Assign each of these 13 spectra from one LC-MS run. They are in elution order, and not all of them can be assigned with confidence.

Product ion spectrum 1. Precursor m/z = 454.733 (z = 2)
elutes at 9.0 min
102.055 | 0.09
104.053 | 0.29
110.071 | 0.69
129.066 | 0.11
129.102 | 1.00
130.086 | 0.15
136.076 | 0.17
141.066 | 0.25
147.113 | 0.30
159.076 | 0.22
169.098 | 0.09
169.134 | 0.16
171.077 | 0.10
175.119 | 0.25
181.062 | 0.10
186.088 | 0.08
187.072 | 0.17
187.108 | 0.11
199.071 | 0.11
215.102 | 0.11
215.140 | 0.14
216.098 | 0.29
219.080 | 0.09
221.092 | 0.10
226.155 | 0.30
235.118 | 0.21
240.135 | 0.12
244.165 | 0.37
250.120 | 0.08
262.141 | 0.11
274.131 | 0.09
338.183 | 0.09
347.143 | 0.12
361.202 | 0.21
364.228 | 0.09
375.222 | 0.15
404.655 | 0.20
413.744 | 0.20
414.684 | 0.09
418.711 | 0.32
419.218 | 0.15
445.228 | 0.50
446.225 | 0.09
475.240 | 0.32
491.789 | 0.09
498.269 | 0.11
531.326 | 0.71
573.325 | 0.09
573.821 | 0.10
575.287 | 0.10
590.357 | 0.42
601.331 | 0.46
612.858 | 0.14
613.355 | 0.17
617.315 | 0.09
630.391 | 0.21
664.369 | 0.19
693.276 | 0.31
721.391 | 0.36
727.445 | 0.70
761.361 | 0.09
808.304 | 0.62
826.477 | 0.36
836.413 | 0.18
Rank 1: ADMSKLDK picked at isotope +1 (0.99)
Taxon: Akkermansia muciniphila
Fragment assignments:
104.05  Imm-M
129.10  y1-H2O
130.09  y1-NH3
147.11  y1
159.08  a2
187.07  b2
262.14  y2
361.20  y6++
375.22  y3
418.71  y7++
445.23  precursor-H2O++
573.33  y5-NH3
590.36  y5
721.39  y6
761.36  b7
836.41  y7

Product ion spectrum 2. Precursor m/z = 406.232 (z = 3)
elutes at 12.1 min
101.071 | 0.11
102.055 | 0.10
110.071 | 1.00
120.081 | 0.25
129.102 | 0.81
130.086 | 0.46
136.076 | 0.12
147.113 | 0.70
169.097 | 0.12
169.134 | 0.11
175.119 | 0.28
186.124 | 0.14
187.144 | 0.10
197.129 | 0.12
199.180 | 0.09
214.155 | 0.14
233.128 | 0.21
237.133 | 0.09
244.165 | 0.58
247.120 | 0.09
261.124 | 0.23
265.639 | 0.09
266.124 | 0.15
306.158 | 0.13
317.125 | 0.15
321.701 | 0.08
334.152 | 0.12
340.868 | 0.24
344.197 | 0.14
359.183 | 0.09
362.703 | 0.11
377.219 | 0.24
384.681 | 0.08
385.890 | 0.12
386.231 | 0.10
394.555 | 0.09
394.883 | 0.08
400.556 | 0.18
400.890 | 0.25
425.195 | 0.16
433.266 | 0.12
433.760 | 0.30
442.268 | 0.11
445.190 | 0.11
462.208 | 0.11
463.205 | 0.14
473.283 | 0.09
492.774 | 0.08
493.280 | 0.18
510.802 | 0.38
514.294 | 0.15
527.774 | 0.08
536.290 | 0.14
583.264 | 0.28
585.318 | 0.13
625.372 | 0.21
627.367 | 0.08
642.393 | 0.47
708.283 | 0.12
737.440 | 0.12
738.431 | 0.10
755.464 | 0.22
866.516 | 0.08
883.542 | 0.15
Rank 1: N[Ammonia-loss]VHQIPRLEK (0.75)
Fragment assignments:
101.07  Imm-Q
102.06  Imm-E
110.07  Imm-H
129.10  y1-H2O
130.09  y1-NH3
147.11  y1
169.10  a2
237.13  internal-VH
266.12  internal-HQ
306.16  a3
317.13  b3-NH3
321.70  y5++
334.15  b3
340.87  y8+++
400.56  precursor-NH3+++
400.89  precursor-NH3+++ iso1
433.27  y7-H2O++
433.76  y7-NH3++
442.27  y7++
445.19  b4-NH3
462.21  b4
510.80  y8++
625.37  y5-NH3
642.39  y5
755.46  y6
866.52  y7-NH3
883.54  y7

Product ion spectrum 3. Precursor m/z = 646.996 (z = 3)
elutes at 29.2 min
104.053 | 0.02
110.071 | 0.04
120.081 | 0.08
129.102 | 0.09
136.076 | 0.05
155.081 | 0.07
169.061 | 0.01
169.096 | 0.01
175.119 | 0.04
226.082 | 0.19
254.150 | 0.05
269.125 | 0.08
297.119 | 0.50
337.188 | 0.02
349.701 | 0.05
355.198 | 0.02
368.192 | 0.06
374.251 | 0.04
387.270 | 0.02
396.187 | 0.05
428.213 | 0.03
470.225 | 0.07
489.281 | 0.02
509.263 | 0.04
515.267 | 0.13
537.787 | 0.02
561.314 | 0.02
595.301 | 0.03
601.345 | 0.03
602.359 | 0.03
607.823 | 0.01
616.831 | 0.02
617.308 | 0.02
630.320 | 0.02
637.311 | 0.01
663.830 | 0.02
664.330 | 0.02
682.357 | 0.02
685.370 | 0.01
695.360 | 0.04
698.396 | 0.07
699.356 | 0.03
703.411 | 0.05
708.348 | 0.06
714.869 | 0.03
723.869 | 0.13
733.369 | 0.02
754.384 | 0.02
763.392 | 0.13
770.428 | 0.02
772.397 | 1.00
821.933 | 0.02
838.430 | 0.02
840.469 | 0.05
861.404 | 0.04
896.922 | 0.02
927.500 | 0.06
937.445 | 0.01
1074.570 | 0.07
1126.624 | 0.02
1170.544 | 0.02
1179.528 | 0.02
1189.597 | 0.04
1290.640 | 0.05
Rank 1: AN[Ammonia-loss]GAVPGVTDFSHTLDRAK (0.70)
Fragment assignments:
110.07  Imm-H
120.08  Imm-F
129.10  y1-H2O
155.08  internal-PG
169.06  b2
226.08  b3
254.15  internal-VPG
269.13  a4
297.12  b4
355.20  internal-PGVT
368.19  a5
374.25  y3
396.19  b5
470.23  internal-PGVTD
489.28  y4
537.79  y9++
595.30  y10++
602.36  y5
637.31  y11-NH3++
695.36  y12++
703.41  y6
714.87  y13-H2O++
723.87  y13++
763.39  y14-H2O++
772.40  y14++
821.93  y15++
840.47  y7
927.50  y8
1074.57  y9
1189.60  y10
1290.64  y11

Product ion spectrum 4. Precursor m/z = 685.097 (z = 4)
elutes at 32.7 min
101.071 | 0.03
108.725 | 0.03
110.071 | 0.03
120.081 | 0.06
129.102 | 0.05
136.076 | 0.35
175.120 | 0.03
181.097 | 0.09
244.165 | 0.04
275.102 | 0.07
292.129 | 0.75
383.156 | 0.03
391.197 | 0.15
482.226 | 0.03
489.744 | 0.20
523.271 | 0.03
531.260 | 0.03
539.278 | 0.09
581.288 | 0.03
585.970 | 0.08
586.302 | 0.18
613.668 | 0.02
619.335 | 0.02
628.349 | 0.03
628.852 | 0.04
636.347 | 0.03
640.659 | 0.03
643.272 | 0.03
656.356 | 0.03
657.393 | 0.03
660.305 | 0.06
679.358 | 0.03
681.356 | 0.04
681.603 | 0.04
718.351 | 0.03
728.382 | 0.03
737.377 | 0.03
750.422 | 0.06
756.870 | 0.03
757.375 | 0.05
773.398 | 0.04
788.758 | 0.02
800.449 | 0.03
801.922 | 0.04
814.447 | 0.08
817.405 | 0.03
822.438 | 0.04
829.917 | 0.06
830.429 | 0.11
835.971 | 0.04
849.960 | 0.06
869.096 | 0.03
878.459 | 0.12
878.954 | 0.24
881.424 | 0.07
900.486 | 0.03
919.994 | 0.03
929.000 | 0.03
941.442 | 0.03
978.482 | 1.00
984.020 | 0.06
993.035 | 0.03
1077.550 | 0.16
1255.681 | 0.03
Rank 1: EGVDVVFAYPGGASMPIHQALSHQPK picked at isotope +2 (0.90)
Taxon: Akkermansia muciniphila
Fragment assignments:
101.07  Imm-Q
110.07  Imm-H
120.08  Imm-F
129.10  y1-H2O
136.08  Imm-Y
244.17  y2
383.16  b4-H2O
482.23  b5-H2O
523.27  y9++
581.29  b6-H2O
585.97  y17+++
586.30  y17+++ iso1
619.34  y11-H2O++
628.35  y11++
628.85  y11++ iso1
728.38  y13-H2O++
737.38  y13++
817.41  b8
829.92  y16++
878.46  y17++
878.95  y17++ iso1
978.48  b19++
1255.68  y11

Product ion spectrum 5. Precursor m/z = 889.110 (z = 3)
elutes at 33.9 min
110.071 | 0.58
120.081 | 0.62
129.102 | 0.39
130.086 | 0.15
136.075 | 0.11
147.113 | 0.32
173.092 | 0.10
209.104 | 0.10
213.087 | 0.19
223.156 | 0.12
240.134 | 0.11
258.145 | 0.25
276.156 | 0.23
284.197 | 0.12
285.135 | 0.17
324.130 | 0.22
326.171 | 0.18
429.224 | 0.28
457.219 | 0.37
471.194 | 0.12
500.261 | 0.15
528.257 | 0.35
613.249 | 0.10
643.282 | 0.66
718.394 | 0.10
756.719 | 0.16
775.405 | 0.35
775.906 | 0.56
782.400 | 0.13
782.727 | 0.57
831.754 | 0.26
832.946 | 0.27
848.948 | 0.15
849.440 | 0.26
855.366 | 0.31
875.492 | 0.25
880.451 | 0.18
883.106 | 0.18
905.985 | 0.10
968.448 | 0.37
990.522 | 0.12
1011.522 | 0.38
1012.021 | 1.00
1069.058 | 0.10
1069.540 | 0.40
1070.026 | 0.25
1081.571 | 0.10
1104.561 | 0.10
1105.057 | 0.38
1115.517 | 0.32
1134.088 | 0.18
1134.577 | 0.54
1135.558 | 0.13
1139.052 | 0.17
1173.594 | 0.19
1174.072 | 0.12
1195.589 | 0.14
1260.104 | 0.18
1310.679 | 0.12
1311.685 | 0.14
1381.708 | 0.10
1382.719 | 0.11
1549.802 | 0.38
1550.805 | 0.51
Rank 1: TAFHADPDIFPAATQFRPEYIEK picked at isotope +1 (0.98)
Taxon: Akkermansia muciniphila
Fragment assignments:
110.07  Imm-H
120.08  Imm-F
129.10  y1-H2O
130.09  y1-NH3
136.08  Imm-Y
147.11  y1
173.09  b2
209.10  internal-HA
213.09  internal-DP
240.13  internal-PAA
258.15  y2-H2O
276.16  y2
285.14  internal-FH
324.13  internal-HAD
326.17  internal-PDI
429.22  a4
457.22  b4
500.26  a5
528.26  b5
643.28  b6
775.41  y13++
775.91  y13++ iso1
848.95  y14++
855.37  b8
883.11  precursor-NH3+++
968.45  b9
1011.52  y17++
1012.02  y17++ iso1
1081.57  y8
1104.56  y19++
1105.06  y19++ iso1
1115.52  b10
1310.68  y10
1311.69  y10 iso1
1381.71  y11
1382.72  y11 iso1
1549.80  y13
1550.81  y13 iso1

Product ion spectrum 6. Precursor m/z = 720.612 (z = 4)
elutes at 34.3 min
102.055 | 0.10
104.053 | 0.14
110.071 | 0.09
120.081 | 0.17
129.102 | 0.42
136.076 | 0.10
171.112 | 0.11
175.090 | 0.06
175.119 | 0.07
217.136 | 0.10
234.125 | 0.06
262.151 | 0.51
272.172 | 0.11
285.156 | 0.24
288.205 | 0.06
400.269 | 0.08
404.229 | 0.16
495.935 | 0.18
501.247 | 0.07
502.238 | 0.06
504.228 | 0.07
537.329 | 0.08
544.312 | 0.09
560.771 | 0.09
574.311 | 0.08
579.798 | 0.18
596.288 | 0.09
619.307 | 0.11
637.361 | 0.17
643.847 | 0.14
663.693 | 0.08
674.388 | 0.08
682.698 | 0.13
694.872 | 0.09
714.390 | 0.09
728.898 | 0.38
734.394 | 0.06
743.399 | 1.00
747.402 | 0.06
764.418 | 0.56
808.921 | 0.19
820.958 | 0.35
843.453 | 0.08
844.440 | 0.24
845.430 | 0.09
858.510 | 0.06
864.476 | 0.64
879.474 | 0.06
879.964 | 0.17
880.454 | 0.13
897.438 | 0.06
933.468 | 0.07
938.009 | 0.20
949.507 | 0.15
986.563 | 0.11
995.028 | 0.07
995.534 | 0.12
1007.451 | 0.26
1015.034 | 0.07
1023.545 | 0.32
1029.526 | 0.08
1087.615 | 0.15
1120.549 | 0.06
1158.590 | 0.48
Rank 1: IMAQGTFEELAAMPDSVTGAALHHKPR picked at isotope +1 (0.99)
Taxon: Akkermansia muciniphila
Fragment assignments:
102.06  Imm-E
104.05  Imm-M
110.07  Imm-H
120.08  Imm-F
175.12  y1
217.14  a2
272.17  y2
400.27  y3
495.94  y14+++
501.25  b5
537.33  y4
544.31  y10++
637.36  y12++
674.39  y5
694.87  y13++
734.39  y14-H2O++
743.40  y14++
808.92  y15++
844.44  y16++
858.51  y7
879.96  y17++
986.56  y9
1007.45  b9
1087.62  y10
1120.55  b10

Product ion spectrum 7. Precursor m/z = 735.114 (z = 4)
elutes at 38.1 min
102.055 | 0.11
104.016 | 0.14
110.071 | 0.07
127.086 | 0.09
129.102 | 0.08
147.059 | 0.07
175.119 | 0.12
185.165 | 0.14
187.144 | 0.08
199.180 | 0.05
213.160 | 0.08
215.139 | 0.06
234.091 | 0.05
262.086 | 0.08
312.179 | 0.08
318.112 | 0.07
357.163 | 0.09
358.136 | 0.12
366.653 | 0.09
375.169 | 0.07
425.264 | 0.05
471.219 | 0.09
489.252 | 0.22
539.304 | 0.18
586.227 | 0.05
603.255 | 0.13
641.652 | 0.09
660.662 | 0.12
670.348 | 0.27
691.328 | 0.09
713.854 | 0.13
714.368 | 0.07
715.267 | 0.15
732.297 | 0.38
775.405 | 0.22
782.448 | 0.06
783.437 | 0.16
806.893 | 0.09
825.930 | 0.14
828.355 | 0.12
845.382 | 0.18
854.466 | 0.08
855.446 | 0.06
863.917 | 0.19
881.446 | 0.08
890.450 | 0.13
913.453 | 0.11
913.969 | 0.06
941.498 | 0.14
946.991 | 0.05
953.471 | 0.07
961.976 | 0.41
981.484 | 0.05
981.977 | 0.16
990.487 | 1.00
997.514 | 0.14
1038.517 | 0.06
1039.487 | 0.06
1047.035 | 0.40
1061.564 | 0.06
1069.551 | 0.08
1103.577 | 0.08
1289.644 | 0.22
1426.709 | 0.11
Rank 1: C[Propionamide]SLNNELIGPVNWHGYQSALMNLHR (0.75)
Fragment assignments:
102.06  Imm-E
110.07  Imm-H
147.06  a1
175.12  y1
234.09  a2
262.09  b2
312.18  y2
357.16  b3-H2O
358.14  internal-NNE
375.17  b3
425.26  y3
471.22  internal-LNNE
539.30  y4
586.23  b5-NH3
603.26  b5
641.65  y16+++
660.66  y17+++
670.35  y5
691.33  internal-PVNWHG
713.85  y12++
715.27  b6-NH3
732.30  b6
806.89  y13++
828.36  b7-NH3
845.38  b7
854.47  y7
863.92  y14++
913.45  y15++
941.50  y8
953.47  y16-NH3++
961.98  y16++
981.48  y17-H2O++
981.98  y17-NH3++
990.49  y17++
1038.52  y18-NH3++
1047.04  y18++
1069.55  y9
1103.58  y19++
1289.64  y11
1426.71  y12

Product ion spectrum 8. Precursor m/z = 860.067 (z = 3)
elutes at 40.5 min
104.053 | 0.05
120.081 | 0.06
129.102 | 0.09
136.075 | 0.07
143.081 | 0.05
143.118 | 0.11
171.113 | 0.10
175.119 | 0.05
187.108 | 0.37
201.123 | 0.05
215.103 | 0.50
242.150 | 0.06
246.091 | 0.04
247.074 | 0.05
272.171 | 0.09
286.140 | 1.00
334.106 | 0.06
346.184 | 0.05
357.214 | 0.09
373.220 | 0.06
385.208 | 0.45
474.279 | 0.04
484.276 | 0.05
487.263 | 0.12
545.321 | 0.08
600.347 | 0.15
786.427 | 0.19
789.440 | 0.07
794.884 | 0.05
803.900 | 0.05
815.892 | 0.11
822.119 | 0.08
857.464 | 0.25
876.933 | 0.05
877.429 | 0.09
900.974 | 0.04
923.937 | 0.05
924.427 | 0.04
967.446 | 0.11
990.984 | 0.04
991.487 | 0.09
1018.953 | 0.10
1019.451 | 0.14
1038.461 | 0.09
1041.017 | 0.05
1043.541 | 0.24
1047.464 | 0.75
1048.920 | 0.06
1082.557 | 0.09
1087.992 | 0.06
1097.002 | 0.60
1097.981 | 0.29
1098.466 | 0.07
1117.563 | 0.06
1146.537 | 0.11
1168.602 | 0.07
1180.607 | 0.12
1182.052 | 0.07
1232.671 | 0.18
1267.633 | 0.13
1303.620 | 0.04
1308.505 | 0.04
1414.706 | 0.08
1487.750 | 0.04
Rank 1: DVAVVGCSTDSEFSHWAWINTPR picked at isotope +1 (0.99)
Taxon: Akkermansia muciniphila
Fragment assignments:
120.08  Imm-F
143.12  internal-VA-CO
171.11  internal-VA
175.12  y1
187.11  a2
215.10  b2
272.17  y2
286.14  b3
357.21  a4
373.22  y3
385.21  b4
484.28  b5
487.26  y4
600.35  y5
786.43  y6
815.89  y13++
857.46  y7
923.94  y15++
967.45  y16++
1018.95  y17++
1019.45  y17++ iso1
1038.46  y18-H2O++
1043.54  y8
1047.46  y18++
1087.99  y19-H2O++
1097.00  y19++
1146.54  y20++
1180.61  y9
1182.05  y21++
1267.63  y10
1414.71  y11

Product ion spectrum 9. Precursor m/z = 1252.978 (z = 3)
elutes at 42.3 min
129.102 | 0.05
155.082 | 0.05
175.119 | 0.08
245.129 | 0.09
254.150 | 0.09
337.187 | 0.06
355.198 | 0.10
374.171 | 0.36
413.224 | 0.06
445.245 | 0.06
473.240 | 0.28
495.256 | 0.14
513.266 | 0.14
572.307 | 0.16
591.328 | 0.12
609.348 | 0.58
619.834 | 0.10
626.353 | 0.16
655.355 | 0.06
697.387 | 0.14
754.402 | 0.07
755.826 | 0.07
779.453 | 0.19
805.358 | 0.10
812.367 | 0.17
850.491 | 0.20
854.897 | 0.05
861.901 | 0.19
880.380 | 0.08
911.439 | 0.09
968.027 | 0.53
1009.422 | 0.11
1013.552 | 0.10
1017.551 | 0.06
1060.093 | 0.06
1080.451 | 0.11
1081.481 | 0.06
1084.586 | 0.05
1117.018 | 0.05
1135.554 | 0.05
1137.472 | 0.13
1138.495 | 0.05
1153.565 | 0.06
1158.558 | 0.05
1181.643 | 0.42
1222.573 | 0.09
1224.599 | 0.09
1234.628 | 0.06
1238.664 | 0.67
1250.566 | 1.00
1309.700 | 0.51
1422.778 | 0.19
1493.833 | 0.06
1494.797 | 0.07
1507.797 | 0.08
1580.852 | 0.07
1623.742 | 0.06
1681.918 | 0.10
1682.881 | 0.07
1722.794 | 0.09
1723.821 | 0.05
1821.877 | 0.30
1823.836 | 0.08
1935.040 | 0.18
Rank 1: GGEEADALHEAGIPFEVVPGVTSAIAGPAYAGIPVTHR picked at isotope +1 (0.99)
Taxon: Akkermansia muciniphila
Fragment assignments:
155.08  internal-PG
175.12  y1
245.13  internal-PF
254.15  internal-VPG
355.20  internal-PGVT
374.17  internal-PFE
413.22  y3
473.24  internal-PFEV
513.27  internal-PGVTSA
572.31  internal-PFEVV
591.33  y11++
609.35  y5
619.83  y12++
655.36  y13++
779.45  y7
812.37  b16++
850.49  y8
861.90  b17++
880.38  b9
911.44  b18++
968.03  y20++
1009.42  b10
1013.55  y9
1017.55  y21++
1080.45  b11
1084.59  y10
1137.47  b12
1158.56  b24-H2O++
1181.64  y11
1222.57  a13
1238.66  y12
1250.57  b13
1309.70  y13
1422.78  y14
1493.83  y15
1580.85  y16
1623.74  b16
1681.92  y17
1722.79  b17
1821.88  b18
1935.04  y20

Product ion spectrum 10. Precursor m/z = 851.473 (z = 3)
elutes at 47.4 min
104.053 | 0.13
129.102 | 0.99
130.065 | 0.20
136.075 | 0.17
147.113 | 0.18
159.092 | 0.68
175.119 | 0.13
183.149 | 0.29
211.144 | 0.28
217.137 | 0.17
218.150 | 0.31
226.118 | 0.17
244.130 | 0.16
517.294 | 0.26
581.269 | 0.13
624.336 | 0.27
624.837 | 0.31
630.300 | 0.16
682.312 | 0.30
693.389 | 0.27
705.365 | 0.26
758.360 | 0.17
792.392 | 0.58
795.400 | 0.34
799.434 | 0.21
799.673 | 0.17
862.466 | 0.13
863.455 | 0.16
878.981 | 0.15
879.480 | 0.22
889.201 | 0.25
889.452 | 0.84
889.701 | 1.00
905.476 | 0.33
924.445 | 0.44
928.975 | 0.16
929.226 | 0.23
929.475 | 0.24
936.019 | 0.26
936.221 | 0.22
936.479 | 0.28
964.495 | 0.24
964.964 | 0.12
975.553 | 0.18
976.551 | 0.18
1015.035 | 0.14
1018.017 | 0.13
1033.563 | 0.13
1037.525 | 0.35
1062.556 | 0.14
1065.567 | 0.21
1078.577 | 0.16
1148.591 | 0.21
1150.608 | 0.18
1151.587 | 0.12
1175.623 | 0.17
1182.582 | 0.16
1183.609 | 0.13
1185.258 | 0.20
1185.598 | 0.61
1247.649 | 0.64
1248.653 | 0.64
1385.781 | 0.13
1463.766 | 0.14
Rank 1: IYKNITELIGGTPLLELTNYER picked at isotope +2 (0.90)
Taxon: Akkermansia muciniphila
Fragment assignments:
136.08  Imm-Y
175.12  y1
581.27  y4
624.34  y10++
624.84  y10++ iso1
682.31  y5
795.40  y6
862.47  b7
924.45  y7
975.55  b8
976.55  b18-H2O++
1037.53  y8
1150.61  y9
1247.65  y10
1248.65  y10 iso1

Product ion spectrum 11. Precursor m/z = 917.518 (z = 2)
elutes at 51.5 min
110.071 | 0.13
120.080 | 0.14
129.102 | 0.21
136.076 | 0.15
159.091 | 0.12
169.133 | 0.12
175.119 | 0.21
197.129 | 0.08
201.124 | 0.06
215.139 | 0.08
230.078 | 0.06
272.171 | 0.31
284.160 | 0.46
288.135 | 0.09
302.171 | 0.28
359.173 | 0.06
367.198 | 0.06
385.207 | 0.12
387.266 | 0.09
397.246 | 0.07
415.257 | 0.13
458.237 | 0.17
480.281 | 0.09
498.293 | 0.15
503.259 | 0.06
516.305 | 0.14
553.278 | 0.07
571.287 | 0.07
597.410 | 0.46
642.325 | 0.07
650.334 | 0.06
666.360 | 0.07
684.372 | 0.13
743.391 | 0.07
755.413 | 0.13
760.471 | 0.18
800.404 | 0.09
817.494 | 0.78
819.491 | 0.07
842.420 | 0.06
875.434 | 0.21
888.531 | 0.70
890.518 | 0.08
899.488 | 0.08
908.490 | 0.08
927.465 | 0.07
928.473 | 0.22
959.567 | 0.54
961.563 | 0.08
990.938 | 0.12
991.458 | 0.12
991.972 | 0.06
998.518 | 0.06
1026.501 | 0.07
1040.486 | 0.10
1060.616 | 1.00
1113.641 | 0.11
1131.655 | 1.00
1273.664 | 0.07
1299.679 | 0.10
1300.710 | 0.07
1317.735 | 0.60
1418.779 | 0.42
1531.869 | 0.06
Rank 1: TSLLTWATAAGYPLLVR picked at isotope +1 (0.98)
Taxon: Akkermansia muciniphila
Fragment assignments:
136.08  Imm-Y
159.09  Imm-W
175.12  y1
197.13  internal-LT-H2O
201.12  internal-SL
215.14  internal-LT
284.16  b3-H2O
288.14  internal-TW
302.17  b3
359.17  internal-TWA
397.25  b4-H2O
415.26  b4
498.29  b5-H2O
516.31  b5
597.41  y5
684.37  b6-H2O
755.41  b7-H2O
760.47  y6
817.49  y7
888.53  y8
959.57  y9
1060.62  y10
1113.64  y11-H2O
1131.66  y11
1300.71  y12-NH3
1317.74  y12
1418.78  y13
1531.87  y14

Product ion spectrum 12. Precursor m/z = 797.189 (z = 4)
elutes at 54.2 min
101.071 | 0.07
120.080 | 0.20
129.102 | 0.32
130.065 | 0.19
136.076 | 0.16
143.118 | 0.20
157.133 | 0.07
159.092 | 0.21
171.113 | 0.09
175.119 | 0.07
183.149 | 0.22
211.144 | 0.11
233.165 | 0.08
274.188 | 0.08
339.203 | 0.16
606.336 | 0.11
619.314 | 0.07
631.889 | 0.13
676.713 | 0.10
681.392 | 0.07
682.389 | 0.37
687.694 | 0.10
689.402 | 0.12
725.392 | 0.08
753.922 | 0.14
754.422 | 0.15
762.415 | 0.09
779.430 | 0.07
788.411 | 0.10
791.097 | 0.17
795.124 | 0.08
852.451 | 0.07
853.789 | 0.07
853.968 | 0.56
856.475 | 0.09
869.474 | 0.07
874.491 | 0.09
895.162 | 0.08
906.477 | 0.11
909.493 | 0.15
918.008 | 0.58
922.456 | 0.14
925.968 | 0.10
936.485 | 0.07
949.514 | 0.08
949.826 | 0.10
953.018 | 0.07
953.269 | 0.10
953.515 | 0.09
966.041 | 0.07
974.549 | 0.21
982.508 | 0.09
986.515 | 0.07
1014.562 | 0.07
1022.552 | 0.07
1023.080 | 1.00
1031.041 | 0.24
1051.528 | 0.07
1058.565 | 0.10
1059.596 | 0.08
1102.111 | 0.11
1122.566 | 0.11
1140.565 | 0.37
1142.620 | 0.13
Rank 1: KLDGGPLDWSAPIQLSEDAEIHLARLLAR picked at isotope +1 (0.90)
Taxon: Akkermansia muciniphila
Fragment assignments:
101.07  Imm-Q
159.09  Imm-W
175.12  y1
183.15  internal-PL-CO
211.14  internal-PL
339.20  b3-H2O
619.31  b12++
631.89  y11++
681.39  b7
682.39  y18+++
689.40  y12++
753.92  y13++
754.42  y13++ iso1
909.49  y16-NH3++
918.01  y16++
966.04  y17-NH3++
974.55  y17++
982.51  b9
1014.56  y18-NH3++
1023.08  y18++
1051.53  b10-H2O
1102.11  y20++
1122.57  b11-H2O
1140.57  b11

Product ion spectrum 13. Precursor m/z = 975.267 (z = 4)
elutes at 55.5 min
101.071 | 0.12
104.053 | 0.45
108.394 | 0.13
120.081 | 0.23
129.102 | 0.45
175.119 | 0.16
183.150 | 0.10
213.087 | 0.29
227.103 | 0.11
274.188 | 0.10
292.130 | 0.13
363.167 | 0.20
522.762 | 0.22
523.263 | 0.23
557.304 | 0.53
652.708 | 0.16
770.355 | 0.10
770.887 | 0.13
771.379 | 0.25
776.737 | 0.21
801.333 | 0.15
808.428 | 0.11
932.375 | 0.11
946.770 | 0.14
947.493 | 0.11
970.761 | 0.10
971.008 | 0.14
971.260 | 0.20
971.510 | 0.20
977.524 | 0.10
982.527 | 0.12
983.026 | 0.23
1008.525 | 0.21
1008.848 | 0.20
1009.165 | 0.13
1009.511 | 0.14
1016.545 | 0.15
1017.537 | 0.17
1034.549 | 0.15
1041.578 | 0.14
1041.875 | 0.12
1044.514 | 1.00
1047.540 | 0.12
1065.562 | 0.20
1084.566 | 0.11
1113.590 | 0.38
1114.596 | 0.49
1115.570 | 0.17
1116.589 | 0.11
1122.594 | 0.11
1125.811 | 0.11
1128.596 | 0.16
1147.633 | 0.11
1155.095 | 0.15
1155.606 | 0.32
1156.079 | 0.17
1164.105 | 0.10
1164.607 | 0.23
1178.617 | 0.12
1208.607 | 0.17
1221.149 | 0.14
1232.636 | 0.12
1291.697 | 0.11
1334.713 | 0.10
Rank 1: SLYKALTEAGIAIENKNFFDTLLLSVPGQADAMVQK picked at isotope +2 (0.40); SLYKALTEAGIAIEN[Deamidated]KNFFDTLLLSVPGQADAMVQK picked at isotope +1 (0.10); SLYKALTEAGIAIENKN[Deamidated]FFDTLLLSVPGQADAMVQK picked at isotope +1 (0.05)
Fragment assignments, taking the likeliest candidate:
101.07  Imm-Q
104.05  Imm-M
120.08  Imm-F
129.10  y1-H2O
522.76  y10++
523.26  y10++ iso1
977.52  b9
982.53  b18++
983.03  b18++ iso1
1016.55  b10-H2O
1017.54  b10-NH3
1034.55  b10
1044.51  y10
1047.54  b19-NH3++
1113.59  b20++
1147.63  b11
1155.10  b21-H2O++
1155.61  b21-NH3++
1164.11  b21++
1164.61  b21++ iso1
1232.64  y34+++

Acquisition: The sample was prepared from Akkermansia muciniphila ATCC BAA-835. The sample: strain: MucT (ATCC BAA-835); material: cells; medium: basal medium; treatment: vehicle control; time: 21 h. Digested with trypsin. Run on Orbitrap Exploris 480, fragmented with HCD.